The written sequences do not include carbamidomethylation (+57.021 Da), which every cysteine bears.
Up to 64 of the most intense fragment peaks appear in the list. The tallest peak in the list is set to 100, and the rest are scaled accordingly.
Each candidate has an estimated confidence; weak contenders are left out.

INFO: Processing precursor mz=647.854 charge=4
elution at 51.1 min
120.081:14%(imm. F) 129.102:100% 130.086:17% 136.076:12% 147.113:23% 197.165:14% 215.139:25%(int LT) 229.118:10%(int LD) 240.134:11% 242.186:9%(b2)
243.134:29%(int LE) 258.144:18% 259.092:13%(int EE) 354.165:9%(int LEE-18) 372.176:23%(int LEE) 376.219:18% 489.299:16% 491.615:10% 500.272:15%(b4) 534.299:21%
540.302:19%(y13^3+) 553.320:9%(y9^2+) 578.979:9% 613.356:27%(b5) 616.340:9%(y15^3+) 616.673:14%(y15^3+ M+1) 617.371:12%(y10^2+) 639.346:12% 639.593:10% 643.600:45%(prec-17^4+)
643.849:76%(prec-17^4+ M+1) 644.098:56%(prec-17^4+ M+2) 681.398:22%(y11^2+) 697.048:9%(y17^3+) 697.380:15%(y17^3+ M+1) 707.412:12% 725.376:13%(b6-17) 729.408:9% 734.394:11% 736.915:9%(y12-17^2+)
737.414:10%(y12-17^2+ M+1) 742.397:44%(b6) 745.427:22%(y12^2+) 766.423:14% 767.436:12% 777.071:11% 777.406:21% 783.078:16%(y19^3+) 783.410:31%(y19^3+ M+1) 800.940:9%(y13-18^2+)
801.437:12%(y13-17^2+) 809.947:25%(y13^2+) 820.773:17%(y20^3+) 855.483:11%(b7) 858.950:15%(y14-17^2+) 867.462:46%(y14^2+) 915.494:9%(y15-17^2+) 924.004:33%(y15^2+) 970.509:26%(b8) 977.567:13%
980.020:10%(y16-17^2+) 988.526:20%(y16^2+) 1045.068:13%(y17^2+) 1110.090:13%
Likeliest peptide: KLEELELDEQQKKRLEAFLTQ
Probability correct: 99%
Elemental formula: C114H190N30O38 | Theoretical neutral mass: 2587.3857 Da | Explained intensity: 68% | Organism: Homo sapiens | Residues the ladder does not order: K13-Q21

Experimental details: The analysed material came from Homo sapiens. Method used for fragmentation: HCD.